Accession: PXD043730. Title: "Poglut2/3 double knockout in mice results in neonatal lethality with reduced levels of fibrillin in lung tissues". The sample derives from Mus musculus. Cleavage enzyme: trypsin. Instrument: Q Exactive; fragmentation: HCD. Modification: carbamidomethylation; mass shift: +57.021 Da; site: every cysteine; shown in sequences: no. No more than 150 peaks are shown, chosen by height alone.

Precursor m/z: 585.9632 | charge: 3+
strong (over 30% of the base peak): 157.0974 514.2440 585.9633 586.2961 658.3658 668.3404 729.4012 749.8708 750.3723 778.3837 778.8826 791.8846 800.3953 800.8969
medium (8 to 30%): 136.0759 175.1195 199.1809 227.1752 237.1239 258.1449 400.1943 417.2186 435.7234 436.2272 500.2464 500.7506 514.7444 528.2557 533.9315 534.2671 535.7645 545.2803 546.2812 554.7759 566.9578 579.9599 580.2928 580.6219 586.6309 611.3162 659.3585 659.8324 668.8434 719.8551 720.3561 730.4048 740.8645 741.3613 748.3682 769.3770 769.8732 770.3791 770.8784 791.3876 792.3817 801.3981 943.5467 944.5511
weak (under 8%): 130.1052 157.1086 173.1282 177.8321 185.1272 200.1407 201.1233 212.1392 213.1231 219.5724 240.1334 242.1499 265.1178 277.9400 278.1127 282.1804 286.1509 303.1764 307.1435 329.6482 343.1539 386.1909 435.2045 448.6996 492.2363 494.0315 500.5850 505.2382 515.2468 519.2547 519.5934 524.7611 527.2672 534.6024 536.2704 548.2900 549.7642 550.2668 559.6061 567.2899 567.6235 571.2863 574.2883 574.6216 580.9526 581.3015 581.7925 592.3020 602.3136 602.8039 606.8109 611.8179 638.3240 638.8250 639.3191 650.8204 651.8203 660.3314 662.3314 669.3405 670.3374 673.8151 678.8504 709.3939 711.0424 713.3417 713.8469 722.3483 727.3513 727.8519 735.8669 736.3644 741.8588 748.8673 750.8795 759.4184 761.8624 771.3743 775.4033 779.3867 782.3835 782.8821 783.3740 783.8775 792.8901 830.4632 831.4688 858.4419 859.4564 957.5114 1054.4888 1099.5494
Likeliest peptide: GVTYNIIVEALQNQR, carrying a calcium ion in place of two protons (+37.947 Da) at an undetermined site
Posterior probability: 90%
Alternative assignments: n/a
Precursor neutral mass: 1754.868 Da
Assigned peaks: 136.0759 is immonium Y; 157.0974 is b2; 157.1086 is y1-H2O; 173.1282 is int. VT-CO; 175.1195 is y1; 185.1272 is int. AL; 199.1809 is int. II-CO; 201.1233 is int. VT; 227.1752 is int. II; 237.1239 is int. TY-CO; 240.1334 is b3-H2O; 242.1499 is int. LQ; 258.1449 is b3; 265.1178 is int. TY; 278.1127 is int. YN; 286.1509 is y2-NH3; 303.1764 is y2; 400.1943 is y3-NH3; 417.2186 is y3; 448.6996 is y7++; 500.2464 is y12+++; 500.5850 is y12+++ isotope; 527.2672 is y4-H2O; 528.2557 is y4-NH3; 533.9315 is y13+++; 534.2671 is y13+++ isotope; 534.6024 is y13+++ 2nd isotope; 545.2803 is y4; 546.2812 is y4 isotope; 554.7759 is y9++; 566.9578 is y14+++; 567.2899 is y14+++ isotope; 567.6235 is y14+++ 2nd isotope; 579.9599 is p-H2O+++; 580.2928 is p-NH3+++; 580.6219 is p-NH3+++ isotope; 580.9526 is p-NH3+++ 2nd isotope; 585.9633 is p+++; 586.2961 is p+++ isotope; 586.6309 is p+++ 2nd isotope; 602.3136 is y10-H2O++; 602.8039 is y10-NH3++; 611.3162 is y10++; 611.8179 is y10++ isotope; 658.3658 is y5; 659.8324 is y11-NH3++; 660.3314 is y11-NH3++ isotope; 668.3404 is y11++; 668.8434 is y11++ isotope; 669.3405 is y11++ 2nd isotope; 729.4012 is y6; 730.4048 is y6 isotope; 740.8645 is y12-H2O++; 741.3613 is y12-NH3++; 741.8588 is y12-NH3++ isotope; 749.8708 is y12++; 750.3723 is y12++ isotope; 750.8795 is y12++ 2nd isotope; 791.3876 is y13-H2O++; 791.8846 is y13-NH3++; 792.3817 is y13-NH3++ isotope; 792.8901 is y13-NH3++ 2nd isotope; 800.3953 is y13++; 800.8969 is y13++ isotope; 801.3981 is y13++ 2nd isotope